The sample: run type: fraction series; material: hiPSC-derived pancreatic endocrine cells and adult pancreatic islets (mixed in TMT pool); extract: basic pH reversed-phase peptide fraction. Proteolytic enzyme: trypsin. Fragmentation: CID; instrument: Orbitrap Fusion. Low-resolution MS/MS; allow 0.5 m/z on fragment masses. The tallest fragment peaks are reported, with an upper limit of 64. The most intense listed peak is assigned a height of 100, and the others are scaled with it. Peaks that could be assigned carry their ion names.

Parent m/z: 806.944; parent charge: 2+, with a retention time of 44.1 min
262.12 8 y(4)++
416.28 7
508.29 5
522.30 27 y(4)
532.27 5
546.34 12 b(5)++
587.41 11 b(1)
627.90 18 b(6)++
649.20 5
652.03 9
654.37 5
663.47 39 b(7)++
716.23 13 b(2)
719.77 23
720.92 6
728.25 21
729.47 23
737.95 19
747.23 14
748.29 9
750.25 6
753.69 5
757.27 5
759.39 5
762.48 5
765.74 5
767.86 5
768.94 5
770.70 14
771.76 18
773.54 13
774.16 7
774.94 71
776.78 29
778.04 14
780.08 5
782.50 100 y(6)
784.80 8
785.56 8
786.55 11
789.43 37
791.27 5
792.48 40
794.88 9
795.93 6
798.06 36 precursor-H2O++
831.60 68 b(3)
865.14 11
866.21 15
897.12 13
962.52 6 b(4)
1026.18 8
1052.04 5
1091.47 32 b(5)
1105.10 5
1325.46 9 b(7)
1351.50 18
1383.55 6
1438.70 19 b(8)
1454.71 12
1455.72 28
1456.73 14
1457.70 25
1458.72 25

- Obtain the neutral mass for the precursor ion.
  1611.873 Da. Working: subtract the proton mass 1.00728 from the m/z, then multiply by 2.

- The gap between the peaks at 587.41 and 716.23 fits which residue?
  The residue matching the gap of 128.82 is glutamate (E), residue mass 129.04.

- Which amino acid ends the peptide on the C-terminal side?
  Arginine, written R.

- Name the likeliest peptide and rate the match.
  [+229.1629]-K[+229.1629]EDMEYALR
Chance of being right: 0.99
Lower-ranked matches: n/a

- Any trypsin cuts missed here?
  1; cleavage was missed after K1.

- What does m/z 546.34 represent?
  That peak, m/z 546.34, is b(5)++: the first 5 residues (KEDME), charge 2+.

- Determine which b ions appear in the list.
  b1, b2, b3, b4, b5, b6, b7 and b8.